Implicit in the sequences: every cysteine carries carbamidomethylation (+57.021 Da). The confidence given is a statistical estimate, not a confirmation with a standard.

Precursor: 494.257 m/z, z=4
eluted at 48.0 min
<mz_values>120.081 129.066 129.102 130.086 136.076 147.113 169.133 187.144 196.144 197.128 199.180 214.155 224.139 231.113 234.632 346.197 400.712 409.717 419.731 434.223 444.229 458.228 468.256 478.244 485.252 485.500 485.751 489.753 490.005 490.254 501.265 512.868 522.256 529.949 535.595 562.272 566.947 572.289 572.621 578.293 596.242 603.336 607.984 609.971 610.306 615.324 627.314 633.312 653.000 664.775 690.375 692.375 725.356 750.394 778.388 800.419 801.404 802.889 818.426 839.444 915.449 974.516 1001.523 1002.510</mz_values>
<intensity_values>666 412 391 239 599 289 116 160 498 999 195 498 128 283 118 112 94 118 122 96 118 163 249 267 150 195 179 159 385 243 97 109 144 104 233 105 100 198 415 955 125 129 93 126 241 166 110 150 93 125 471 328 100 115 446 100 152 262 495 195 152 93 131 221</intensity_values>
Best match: QIPRVDFYHQSYRHK (near certain, 99%)
PTMs: none | Share of listed intensity explained: 58% | Taxon: Trichoplusia ni | Observed mass: 1972.999 Da | Stretches of unproven order: Q1-I2, P3-D6, F7-Y8, Y12-H14
Fragment matches: y1 = 147.11; y4 = 603.34; y5 = 690.38; y6 = 818.43; y6^2+ = 409.72; y7^2+ = 478.24; y9^2+ = 633.31; y13^3+ = 578.29; b14^3+ = 609.97; y1-H2O = 129.10; y1-NH3 = 130.09; y6-H2O = 800.42; y6-NH3 = 801.40; y6-H2O^2+ = 400.71; b2-H2O = 224.14; b6-NH3 = 692.38; b6-H2O^2+ = 346.20; b7-NH3 = 839.44; b7-H2O^2+ = 419.73; b8-H2O = 1001.52; b8-NH3 = 1002.51; b8-H2O^2+ = 501.27; a2 = 214.16; parent-H2O^4+ = 489.75; parent-NH3^4+ = 490.01; internal-PRVD = 468.26; internal-PRVDF = 615.32; internal-PRVDFY = 778.39; immonium F = 120.08; immonium Y = 136.08; parent-NH3^4+ isotope = 490.25; b14^3+ isotope = 610.31

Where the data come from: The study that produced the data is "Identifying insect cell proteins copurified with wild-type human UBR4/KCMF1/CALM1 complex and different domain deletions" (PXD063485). Source species: Trichoplusia ni. Sample conditions: strain: High Five cells; material: purified recombinant human UBR4/KCMF1/CALM1 complex with copurified insect proteins; extract: HisTrap affinity and size-exclusion purification. Enzyme: trypsin. Acquisition: HCD on Orbitrap Exploris 480.